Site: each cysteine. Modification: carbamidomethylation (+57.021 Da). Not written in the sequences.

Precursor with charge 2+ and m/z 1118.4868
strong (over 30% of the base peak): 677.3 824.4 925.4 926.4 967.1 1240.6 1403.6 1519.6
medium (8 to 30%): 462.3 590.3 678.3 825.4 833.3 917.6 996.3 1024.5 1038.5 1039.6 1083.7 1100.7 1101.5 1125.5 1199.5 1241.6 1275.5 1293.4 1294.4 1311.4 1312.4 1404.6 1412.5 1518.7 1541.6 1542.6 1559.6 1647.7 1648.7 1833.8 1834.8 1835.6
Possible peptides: {"STDVGEEDYDSLTFSQTVDK": "99%"}
Chemical formula: C94H142N22O41
Theoretical neutral mass: 2234.9703 Da
Error: -5.0 ppm
Matched intensity: 91%
Backbone bonds with an ion: 14 of 19
Source protein: glutamate dehydrogenase [NAD(P)(+)] (CGI_10017227, K1QRQ2)
Protein's organism: Magallana gigas
Measured neutral mass: 2234.959 Da
Order not shown by the fragments: S1-T2, G5-E6, T17-K20
Peak labels:
462.3 y4+
590.3 y5+
677.3 y6+
824.4 y7+
925.4 y8+
1038.5 y9+
1125.5 y10+
1240.6 y11+
1403.6 y12+
1518.7 y13+
1647.7 y14+
1833.8 y16+
917.6 y16++
967.1 y17++
1024.5 y18++
833.3 b8+
996.3 b9+
1311.4 b12+
1412.5 b13+
1559.6 b14+
1293.4 b12-H2O+
1541.6 b14-H2O+
678.3 y6+ isotope
825.4 y7+ isotope
926.4 y8+ isotope
1039.6 y9+ isotope
1241.6 y11+ isotope
1294.4 b12-H2O+ isotope
1312.4 b12+ isotope
1404.6 y12+ isotope
1519.6 y13+ isotope
1542.6 b14-H2O+ isotope
1648.7 y14+ isotope
1834.8 y16+ isotope

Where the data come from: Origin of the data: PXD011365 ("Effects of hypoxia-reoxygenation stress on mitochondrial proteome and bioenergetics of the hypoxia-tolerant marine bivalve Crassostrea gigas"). The sample was taken from Magallana gigas. Digestion: trypsin. Fragment tolerance: 0.5 m/z.